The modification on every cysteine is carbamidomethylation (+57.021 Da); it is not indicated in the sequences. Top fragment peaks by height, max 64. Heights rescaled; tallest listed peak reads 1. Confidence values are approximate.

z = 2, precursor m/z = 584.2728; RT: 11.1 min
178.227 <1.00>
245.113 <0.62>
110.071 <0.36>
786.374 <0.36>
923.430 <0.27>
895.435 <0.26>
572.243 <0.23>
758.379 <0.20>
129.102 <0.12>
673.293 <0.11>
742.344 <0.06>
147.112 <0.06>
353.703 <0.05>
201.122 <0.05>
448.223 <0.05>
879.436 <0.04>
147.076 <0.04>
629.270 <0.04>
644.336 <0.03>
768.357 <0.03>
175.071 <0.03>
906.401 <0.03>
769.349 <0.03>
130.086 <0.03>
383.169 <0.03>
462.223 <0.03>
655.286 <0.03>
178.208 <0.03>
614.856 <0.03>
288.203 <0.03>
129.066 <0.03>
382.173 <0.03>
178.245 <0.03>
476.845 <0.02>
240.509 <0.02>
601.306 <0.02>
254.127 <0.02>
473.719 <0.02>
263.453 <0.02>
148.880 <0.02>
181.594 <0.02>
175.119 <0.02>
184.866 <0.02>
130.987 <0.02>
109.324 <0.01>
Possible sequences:
1) NREGDTLHPE (0.99)
Modified residues: none | Theoretical neutral mass: 1166.5316 Da | Error: -0.5 ppm | Intensity explained: 57% | Bond coverage: 5 of 9 | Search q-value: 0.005 | Residues whose order the peaks leave open: N1-E3, G4-D5, P9-E10
Annotation: 245.113 y2 | 382.173 y3 | 768.357 y7 | 572.243 b5 | 673.293 b6 | 786.374 b7 | 923.430 b8 | 462.223 b8(2+) | 254.127 b2-NH3 | 383.169 b3-NH3 | 655.286 b6-H2O | 769.349 b7-NH3 | 906.401 b8-NH3 | 758.379 a7 | 895.435 a8 | 110.071 immonium H

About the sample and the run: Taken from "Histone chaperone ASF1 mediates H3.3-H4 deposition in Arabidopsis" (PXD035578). Organism(s): Arabidopsis thaliana. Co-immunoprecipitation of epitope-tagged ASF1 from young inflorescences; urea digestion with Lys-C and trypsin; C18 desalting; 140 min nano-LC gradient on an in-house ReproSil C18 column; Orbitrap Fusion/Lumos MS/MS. Conditions of this sample: strain: Col-0; method: IP-MS, 140 min gradient, Orbitrap. The digest was prepared with trypsin. Fragmentation type: HCD.